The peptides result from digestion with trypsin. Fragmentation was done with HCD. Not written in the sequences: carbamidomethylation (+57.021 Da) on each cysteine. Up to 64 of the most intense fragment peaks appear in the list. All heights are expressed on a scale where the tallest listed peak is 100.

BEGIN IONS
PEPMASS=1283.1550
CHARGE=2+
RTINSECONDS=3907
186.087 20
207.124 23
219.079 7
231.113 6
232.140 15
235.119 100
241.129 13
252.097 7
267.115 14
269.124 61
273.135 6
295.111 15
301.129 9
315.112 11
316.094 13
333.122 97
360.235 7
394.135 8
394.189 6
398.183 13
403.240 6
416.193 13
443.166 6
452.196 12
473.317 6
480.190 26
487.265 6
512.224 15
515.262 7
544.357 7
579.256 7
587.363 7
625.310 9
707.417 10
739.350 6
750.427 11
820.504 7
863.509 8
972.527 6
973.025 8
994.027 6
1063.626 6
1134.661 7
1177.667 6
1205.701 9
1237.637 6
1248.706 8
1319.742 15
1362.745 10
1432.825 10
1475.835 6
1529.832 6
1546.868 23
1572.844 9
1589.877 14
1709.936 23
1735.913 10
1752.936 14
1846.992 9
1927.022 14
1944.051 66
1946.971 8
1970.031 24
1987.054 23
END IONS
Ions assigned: no assignments
Possible sequences: unassigned